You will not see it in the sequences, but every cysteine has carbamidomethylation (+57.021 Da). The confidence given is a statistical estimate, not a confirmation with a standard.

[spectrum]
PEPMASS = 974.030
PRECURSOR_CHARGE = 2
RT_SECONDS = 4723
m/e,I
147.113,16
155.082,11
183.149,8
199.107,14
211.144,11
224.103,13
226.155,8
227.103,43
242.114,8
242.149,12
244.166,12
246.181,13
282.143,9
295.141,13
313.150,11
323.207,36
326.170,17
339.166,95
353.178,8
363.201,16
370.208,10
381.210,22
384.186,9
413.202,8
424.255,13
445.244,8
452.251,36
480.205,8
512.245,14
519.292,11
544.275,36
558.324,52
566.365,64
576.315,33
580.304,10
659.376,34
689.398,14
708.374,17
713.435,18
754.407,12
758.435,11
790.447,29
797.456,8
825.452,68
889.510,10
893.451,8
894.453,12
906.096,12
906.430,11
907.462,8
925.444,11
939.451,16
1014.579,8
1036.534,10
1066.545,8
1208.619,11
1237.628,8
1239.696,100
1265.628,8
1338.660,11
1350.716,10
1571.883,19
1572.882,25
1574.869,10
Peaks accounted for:
y1: 147.113
y2: 246.181
y4: 519.292
y5: 576.315
y6: 689.398
y7: 790.447
y8: 889.510
Assignment: APGTALKSNSMVTLGCLVK [fair, 65%]
Measured neutral mass: 1946.045 Da

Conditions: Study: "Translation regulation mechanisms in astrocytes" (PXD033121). The sample under study is from Mus musculus. Brain homogenate TRAP with anti-GFP magnetic beads after bead and IgG pre-clearing, KCl washes, Laemmli elution, SDS-PAGE single gel slice, in-gel trypsin/Lys-C digestion, label-free LC-MS/MS on Q Exactive HF-X. The proteins were cleaved with trypsin. Peptide fragmentation: HCD.